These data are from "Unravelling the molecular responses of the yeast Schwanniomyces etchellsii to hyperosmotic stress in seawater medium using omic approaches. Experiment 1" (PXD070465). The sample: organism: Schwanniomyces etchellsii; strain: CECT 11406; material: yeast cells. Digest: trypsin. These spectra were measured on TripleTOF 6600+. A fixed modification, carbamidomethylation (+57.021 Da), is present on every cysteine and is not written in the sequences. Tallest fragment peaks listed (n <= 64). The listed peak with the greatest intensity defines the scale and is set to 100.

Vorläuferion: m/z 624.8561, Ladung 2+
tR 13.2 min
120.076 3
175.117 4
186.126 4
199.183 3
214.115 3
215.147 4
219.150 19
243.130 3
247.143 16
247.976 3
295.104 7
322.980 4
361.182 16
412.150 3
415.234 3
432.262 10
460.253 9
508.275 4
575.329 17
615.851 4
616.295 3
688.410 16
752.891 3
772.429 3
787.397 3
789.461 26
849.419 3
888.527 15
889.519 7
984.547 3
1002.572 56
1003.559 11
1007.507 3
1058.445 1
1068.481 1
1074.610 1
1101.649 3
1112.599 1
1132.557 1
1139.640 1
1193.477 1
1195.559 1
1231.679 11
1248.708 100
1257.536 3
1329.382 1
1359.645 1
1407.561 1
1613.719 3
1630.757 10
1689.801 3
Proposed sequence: FVNVTLTNGKR
Match confidence: almost certain, 99%
Next best: n/a
Modified residues: none
Calculated monoisotopic mass: 1247.6986 Da
Neutral mass: 1247.698 Da
Order not shown by the fragments: T7-K10
Assignments: 175.117 -> y(1)+; 219.150 -> a(2)+; 247.143 -> b(2)+; 361.182 -> b(3)+; 432.262 -> a(4)+; 460.253 -> b(4)+; 575.329 -> y(5)+; 615.851 -> prec-H2O++; 688.410 -> y(6)+; 772.429 -> y(7)-NH3+; 789.461 -> y(7)+; 888.527 -> y(8)+; 984.547 -> y(9)-H2O+; 1002.572 -> y(9)+; 1074.610 -> b(10)+; 1101.649 -> y(10)+; 1248.708 -> prec+